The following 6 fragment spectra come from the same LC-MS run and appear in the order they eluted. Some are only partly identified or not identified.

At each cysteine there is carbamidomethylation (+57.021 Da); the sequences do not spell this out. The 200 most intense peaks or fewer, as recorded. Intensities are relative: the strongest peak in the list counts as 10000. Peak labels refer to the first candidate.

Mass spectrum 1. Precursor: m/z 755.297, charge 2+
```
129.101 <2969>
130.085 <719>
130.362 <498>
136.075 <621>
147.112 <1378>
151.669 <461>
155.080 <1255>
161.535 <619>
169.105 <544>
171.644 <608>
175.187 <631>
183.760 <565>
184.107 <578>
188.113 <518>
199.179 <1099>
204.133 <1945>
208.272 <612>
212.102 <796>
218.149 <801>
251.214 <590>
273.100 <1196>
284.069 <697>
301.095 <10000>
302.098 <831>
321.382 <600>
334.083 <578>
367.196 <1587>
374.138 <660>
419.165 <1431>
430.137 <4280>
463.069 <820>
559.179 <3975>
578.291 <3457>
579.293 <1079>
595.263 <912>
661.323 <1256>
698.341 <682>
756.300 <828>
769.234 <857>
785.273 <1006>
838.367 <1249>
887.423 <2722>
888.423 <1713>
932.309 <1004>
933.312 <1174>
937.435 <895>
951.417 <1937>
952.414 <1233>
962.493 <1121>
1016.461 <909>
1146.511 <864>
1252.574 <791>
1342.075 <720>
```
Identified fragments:
mz,ion
147.112,y1 +K
204.133,y2 +G
367.196,y3 +Y
578.291,y5 +PN
951.417,y8 +PEM(+15.99)
301.095,b2 +M(+31.99)H
430.137,b3 +E
559.179,b4 +E
785.273,b6 +PE
932.309,b7 +M(+15.99)
129.101,y1-H2O
130.085,y1-NH3
661.323,y6-CH4SO
887.423,y8-CH4SO
1016.461,y9-CH4SO
273.100,a2
184.107,int PN-CO
212.102,int PN
374.138,int PEM(+15.99)
136.075,imm(Y)
302.098,b2 iso1
579.293,y5 iso1
888.423,y8-CH4SO iso1
933.312,b7 iso1
952.414,y8 iso1
Candidate peptides:
  M(+31.99)HEEPEM(+15.99)PNYGK (85%)
Calculated mass: 1508.5912 Da
Share of listed intensity explained: 69%
Protein: Methionine aminopeptidase (map, A5FJ24)

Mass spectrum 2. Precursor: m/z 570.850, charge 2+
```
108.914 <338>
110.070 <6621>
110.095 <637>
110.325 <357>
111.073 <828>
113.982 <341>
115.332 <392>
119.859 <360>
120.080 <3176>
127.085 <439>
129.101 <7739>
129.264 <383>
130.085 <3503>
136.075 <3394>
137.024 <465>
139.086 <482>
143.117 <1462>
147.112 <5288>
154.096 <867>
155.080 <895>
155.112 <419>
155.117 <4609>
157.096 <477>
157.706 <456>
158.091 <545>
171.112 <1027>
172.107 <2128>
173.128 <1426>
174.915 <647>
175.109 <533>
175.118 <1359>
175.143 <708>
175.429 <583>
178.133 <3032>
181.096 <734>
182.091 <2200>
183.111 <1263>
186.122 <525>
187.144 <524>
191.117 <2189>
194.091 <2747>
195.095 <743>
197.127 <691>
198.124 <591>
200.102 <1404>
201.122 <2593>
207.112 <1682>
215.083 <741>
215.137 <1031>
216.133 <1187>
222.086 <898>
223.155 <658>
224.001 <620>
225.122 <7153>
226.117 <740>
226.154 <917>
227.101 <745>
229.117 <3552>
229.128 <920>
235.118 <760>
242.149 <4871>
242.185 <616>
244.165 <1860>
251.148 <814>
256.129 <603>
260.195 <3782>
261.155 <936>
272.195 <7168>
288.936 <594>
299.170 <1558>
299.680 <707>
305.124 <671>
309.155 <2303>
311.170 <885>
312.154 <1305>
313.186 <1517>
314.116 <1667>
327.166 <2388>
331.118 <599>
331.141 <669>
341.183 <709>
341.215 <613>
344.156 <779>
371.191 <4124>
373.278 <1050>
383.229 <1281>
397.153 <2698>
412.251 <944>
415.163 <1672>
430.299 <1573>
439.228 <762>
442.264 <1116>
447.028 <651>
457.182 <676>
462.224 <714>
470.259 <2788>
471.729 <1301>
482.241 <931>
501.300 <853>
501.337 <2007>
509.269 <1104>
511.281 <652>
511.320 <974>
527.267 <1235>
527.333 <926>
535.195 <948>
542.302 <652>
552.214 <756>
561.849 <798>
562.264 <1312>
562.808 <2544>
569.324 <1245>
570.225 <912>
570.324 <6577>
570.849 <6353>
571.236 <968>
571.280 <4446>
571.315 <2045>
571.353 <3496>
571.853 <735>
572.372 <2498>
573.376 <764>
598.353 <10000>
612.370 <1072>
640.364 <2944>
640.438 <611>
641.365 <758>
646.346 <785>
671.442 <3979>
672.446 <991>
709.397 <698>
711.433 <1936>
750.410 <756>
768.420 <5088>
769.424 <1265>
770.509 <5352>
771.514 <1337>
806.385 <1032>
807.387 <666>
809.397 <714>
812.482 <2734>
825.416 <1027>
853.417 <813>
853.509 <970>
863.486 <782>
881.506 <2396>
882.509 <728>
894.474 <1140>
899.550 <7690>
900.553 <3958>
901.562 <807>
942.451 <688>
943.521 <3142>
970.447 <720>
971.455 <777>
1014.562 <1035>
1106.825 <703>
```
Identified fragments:
mz,ion
147.112,y1 +K
260.195,y2 +I
373.278,y3 +L
430.299,y4 +G
501.337,y5 +A
671.442,y7 +VA
770.509,y8 +V
899.550,y9 +E
242.149,b2 +(+26.02)-SK
371.191,b3 +E
470.259,b4 +V
640.364,b6 +VA
768.420,b8 +AG
881.506,b9 +L
129.101,y1-H2O
130.085,y1-NH3
242.185,y2-H2O
225.122,b2-NH3
750.410,b8-H2O
863.486,b9-H2O
442.264,a4
612.370,a6
853.509,a9
561.849,prec-H2O(2+)
570.849,prec(2+)
200.102,int AAG
299.170,int VAAG
313.186,int AAGL
341.215,int VVAA
641.365,b6 iso1
672.446,y7 iso1
769.424,b8 iso1
771.514,y8 iso1
882.509,b9 iso1
900.553,y9 iso1
901.562,y9 iso2
Candidate peptides:
  (+26.02)-SKEVVAAGLIK (90%)
Calculated mass: 1139.6914 Da
Share of listed intensity explained: 37%
Protein: Xaa-Pro aminopeptidase (Fjoh_0276, A5FN99)

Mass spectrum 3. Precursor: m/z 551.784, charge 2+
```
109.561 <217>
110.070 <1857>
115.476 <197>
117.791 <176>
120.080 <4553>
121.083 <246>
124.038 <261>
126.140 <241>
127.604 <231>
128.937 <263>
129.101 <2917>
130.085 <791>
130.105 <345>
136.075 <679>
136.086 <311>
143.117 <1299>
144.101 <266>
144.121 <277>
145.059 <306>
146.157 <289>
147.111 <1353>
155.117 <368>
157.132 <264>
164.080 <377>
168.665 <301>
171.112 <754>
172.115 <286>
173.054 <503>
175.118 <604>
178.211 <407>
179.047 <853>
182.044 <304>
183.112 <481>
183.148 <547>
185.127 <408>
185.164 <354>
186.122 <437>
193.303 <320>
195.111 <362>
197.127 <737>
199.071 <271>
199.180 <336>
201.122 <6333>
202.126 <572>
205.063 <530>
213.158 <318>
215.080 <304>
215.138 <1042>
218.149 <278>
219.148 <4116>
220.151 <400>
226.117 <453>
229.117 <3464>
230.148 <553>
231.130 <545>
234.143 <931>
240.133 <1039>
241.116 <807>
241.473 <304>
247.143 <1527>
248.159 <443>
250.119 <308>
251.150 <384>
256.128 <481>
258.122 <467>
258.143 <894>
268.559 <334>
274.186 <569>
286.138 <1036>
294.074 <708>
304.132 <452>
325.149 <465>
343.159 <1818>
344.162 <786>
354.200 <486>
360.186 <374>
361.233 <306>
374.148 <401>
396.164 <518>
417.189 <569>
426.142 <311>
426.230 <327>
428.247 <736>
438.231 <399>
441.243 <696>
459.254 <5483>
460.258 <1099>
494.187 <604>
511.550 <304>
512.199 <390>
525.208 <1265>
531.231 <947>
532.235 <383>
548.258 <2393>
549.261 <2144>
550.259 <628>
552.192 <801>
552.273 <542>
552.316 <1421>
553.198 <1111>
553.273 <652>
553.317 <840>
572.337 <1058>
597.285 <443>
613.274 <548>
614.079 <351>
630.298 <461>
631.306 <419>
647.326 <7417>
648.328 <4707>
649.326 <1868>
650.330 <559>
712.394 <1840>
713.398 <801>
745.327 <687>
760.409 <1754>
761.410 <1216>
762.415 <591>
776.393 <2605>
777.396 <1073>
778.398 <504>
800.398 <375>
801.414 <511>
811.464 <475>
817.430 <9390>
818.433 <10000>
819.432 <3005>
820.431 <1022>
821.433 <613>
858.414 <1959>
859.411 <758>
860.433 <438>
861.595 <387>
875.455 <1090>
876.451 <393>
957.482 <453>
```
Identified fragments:
mz,ion
274.186,y2 +AR(+28.03)
548.258,y4 +NC
647.326,y5 +V
760.409,y6 +I
817.430,y7 +G
173.054,b2 +DG
286.138,b3 +I
343.159,b4 +G
186.122,y1-NH3
417.189,y3-NH3
531.231,y4-NH3
630.298,y5-NH3
800.398,y7-NH3
325.149,b4-H2O
438.231,b5-H2O
145.059,a2
258.143,a3
374.148,int VNC
344.162,b4 iso1
532.235,y4-NH3 iso1
648.328,y5 iso1
649.326,y5 iso2
650.330,y5 iso3
761.410,y6 iso1
762.415,y6 iso2
Candidate peptides:
  DGIGIVNCAR(+28.03) (80%)

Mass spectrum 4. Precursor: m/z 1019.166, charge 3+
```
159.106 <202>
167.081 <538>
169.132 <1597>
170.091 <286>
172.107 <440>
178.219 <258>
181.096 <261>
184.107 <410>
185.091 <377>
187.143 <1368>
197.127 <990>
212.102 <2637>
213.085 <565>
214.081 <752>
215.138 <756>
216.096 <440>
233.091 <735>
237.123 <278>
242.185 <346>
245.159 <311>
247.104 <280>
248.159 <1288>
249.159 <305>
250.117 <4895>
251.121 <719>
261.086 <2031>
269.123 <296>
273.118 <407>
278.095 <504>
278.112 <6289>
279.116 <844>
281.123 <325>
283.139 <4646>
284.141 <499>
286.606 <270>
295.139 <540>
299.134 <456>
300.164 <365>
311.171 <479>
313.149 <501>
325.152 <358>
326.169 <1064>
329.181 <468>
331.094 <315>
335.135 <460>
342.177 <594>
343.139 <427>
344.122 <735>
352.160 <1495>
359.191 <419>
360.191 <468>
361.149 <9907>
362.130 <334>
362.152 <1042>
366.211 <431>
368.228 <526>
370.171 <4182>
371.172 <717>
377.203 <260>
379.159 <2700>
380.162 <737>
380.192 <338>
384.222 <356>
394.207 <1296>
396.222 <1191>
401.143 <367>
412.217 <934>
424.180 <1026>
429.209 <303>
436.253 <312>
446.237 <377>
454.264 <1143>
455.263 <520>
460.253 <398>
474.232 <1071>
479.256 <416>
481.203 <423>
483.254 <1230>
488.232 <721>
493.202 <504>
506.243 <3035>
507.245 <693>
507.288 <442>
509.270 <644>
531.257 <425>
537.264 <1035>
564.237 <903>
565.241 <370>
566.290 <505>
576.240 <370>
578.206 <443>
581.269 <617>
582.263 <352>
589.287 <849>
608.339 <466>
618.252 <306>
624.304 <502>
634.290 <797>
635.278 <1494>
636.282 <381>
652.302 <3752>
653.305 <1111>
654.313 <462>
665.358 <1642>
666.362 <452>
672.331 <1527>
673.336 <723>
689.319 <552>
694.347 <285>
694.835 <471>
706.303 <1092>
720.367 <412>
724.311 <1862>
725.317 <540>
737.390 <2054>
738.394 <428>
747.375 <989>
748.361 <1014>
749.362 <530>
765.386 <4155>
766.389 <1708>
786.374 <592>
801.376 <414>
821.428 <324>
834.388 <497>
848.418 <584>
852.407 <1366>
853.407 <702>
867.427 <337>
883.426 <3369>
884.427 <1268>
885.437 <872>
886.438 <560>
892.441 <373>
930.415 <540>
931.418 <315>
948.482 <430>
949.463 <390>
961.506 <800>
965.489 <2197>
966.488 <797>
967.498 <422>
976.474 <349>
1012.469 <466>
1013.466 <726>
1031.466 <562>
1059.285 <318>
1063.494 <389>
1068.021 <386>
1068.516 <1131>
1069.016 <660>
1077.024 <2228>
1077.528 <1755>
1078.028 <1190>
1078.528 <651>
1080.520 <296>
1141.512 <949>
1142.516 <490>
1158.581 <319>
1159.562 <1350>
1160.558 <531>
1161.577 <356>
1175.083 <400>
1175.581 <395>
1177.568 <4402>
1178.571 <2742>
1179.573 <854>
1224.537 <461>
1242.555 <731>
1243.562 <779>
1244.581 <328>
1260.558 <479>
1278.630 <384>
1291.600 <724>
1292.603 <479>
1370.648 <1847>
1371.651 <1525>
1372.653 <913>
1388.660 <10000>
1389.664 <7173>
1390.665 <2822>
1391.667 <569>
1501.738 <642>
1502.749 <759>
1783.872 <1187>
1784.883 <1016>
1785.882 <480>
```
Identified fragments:
mz,ion
248.159,y2 +TK
377.203,y3 +E
506.243,y4 +E
724.311,y5 +W(+31.99)
852.407,y6 +K
965.489,y7 +L
1080.520,y8 +D
1177.568,y9 +P
589.287,y9(2+)
1291.600,y10 +N
1388.660,y11 +P
694.835,y11(2+)
1501.738,y12 +I
1783.872,y15 +PNA
892.441,y15(2+)
1077.024,y19(2+)
1175.083,y21(2+) +PV
278.112,b2 +NY
379.159,b3 +T
359.191,y3-H2O
488.232,y4-H2O
706.303,y5-H2O
834.388,y6-H2O
1063.494,y8-NH3
1159.562,y9-H2O
1370.648,y11-H2O
1068.021,y19-H2O(2+)
1068.516,y19-NH3(2+)
261.086,b2-NH3
361.149,b3-H2O
362.130,b3-NH3
474.232,b4-H2O
531.257,b5-H2O
689.319,b7-H2O
786.374,b8-H2O
250.117,a2
167.081,int SP-H2O
169.132,int PV-CO
184.107,int PN-CO
185.091,int SP
187.143,int TI-CO
197.127,int PV
212.102,int PN
213.085,int PD
215.138,int TI
216.096,int QS
242.185,int LK
273.118,int GQS
281.123,int SPN-H2O
283.139,int PGQ
295.139,int QSP-H2O
299.134,int SPN
313.149,int QSP
326.169,int PDL
329.181,int TIGG
370.171,int PGQS
396.222,int PNAI
424.180,int PNPD
454.264,int PDLK
460.253,int LKW(+31.99)
479.256,int PVPGQ
537.264,int PNPDL
566.290,int PVPGQS
578.206,int W(+31.99)EET
581.269,int PGQSPN
665.358,int PNPDLK
672.331,int PDLKW(+31.99)
801.376,int PDLKW(+31.99)E
251.121,a2 iso1
279.116,b2 iso1
284.141,int PGQ iso1
362.152,b3-H2O iso1
371.172,int PGQS iso1
380.162,b3 iso1
455.263,int PDLK iso1
507.245,y4 iso1
666.362,int PNPDLK iso1
673.336,int PDLKW(+31.99) iso1
725.317,y5 iso1
853.407,y6 iso1
966.488,y7 iso1
967.498,y7 iso2
1069.016,y19-NH3(2+) iso1
1077.528,y19(2+) iso1
1078.028,y19(2+) iso2
1078.528,y19(2+) iso3
1160.558,y9-H2O iso1
1175.581,y21(2+) iso1
1178.571,y9 iso1
1179.573,y9 iso2
1292.603,y10 iso1
1371.651,y11-H2O iso1
1372.653,y11-H2O iso2
1389.664,y11 iso1
1390.665,y11 iso2
1391.667,y11 iso3
1502.749,y12 iso1
1784.883,y15 iso1
1785.882,y15 iso2
Candidate peptides:
  NYTIGGTPVPGQSPNAIPNPDLKW(+31.99)EETK (40%)

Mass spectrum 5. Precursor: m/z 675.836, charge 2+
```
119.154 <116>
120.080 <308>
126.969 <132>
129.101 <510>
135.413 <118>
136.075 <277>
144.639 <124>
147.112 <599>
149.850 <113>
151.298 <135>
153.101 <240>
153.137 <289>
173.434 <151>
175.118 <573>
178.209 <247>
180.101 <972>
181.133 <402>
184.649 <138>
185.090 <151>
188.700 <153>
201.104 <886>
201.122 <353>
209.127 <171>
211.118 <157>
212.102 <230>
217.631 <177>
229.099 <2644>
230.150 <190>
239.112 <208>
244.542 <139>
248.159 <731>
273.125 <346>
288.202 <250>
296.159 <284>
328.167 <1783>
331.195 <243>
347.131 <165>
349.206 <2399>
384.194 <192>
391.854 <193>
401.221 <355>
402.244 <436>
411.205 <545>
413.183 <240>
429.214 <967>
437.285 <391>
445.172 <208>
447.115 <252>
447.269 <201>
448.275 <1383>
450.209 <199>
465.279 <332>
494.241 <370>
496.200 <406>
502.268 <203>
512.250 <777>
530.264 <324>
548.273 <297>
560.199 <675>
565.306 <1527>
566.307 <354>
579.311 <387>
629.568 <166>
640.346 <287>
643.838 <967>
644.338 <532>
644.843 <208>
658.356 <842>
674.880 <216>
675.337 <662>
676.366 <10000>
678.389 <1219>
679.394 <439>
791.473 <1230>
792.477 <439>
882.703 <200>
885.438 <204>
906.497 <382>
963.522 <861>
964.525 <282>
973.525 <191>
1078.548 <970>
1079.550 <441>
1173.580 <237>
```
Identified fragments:
mz,ion
175.118,y1 +R
288.202,y2 +L
402.244,y3 +N
565.306,y4 +Y
678.389,y5 +I
791.473,y6 +L
906.497,y7 +D
963.522,y8 +G
1078.548,y9 +D
273.125,b2 +(+27.99)-LM
445.172,b4 +DG
560.199,b5 +D
136.075,imm(Y)
566.307,y4 iso1
679.394,y5 iso1
792.477,y6 iso1
964.525,y8 iso1
1079.550,y9 iso1
Candidate peptides:
  (+27.99)-LMDGDLIYNLR (85%)
Calculated mass: 1349.6649 Da
Share of listed intensity explained: 22%
Protein: UspA domain protein (Fjoh_2708, A5FGE1)

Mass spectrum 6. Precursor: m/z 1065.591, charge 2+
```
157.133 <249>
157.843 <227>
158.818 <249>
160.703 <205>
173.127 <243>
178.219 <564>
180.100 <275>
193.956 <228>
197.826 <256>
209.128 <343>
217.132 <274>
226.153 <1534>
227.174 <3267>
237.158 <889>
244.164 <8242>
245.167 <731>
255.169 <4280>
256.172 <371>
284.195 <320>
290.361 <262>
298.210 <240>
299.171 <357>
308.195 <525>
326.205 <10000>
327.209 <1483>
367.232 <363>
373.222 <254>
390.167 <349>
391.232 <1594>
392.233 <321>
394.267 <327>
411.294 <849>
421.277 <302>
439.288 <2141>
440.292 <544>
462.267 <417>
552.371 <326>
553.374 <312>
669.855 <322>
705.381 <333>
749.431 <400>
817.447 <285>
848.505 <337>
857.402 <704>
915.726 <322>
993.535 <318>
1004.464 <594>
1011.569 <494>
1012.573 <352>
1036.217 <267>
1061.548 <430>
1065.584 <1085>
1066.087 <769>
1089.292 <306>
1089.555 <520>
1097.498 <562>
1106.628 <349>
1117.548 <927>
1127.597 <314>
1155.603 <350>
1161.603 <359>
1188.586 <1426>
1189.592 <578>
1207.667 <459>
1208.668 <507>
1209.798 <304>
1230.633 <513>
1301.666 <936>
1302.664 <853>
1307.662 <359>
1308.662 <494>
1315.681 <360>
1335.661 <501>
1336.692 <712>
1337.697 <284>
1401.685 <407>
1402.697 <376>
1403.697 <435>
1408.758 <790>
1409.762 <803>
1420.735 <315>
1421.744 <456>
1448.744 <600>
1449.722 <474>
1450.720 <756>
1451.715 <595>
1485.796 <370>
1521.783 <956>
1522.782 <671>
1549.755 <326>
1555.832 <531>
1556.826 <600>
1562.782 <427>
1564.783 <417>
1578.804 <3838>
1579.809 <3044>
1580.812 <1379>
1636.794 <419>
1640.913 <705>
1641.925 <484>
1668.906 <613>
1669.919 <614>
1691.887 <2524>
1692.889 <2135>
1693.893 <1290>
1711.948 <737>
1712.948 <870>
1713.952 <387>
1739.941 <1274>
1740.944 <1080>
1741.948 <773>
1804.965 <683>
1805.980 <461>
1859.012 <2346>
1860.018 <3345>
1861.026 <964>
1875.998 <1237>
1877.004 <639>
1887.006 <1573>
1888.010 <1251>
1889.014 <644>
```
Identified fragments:
mz,ion
244.164,y2 +PK
391.232,y3 +F
462.267,y4 +A
993.535,y8
1106.628,y9 +I
1207.667,y10 +T
1336.692,y11 +E
1521.783,y13 +GQ
1578.804,y14 +G
1691.887,y15 +L
1804.965,y16 +I
1875.998,y17 +A
255.169,b2 +(+42.01)-LV
326.205,b3 +A
439.288,b4 +I
552.371,b5 +L
1408.758,b13
1555.832,b14 +F
1668.906,b15 +I
1739.941,b16 +A
1887.006,b17 +F
226.153,y2-H2O
705.381,y6-NH3
1859.012,y17-NH3
237.158,b2-H2O
308.195,b3-H2O
421.277,b4-H2O
227.174,a2
298.210,a3
411.294,a4
1640.913,a15
1711.948,a16
1065.584,prec(2+)
284.195,int VAI
245.167,y2 iso1
256.172,b2 iso1
327.209,b3 iso1
392.233,y3 iso1
440.292,b4 iso1
1066.087,prec(2+) iso1
1208.668,y10 iso1
1337.697,y11 iso1
1409.762,b13 iso1
1522.782,y13 iso1
1556.826,b14 iso1
1579.809,y14 iso1
1580.812,y14 iso2
1641.925,a15 iso1
1669.919,b15 iso1
1692.889,y15 iso1
1693.893,y15 iso2
1712.948,a16 iso1
1713.952,a16 iso2
1740.944,b16 iso1
1741.948,b16 iso2
1805.980,y16 iso1
1860.018,y17-NH3 iso1
1861.026,y17-NH3 iso2
1877.004,y17 iso1
1888.010,b17 iso1
1889.014,b17 iso2
Candidate peptides:
  (+42.01)-LVAILGGQETIRDFIAFPK (80%)

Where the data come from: Source species: Flavobacterium johnsoniae UW101. The sample was digested using trypsin. The peptides were measured on Orbitrap Fusion Lumos.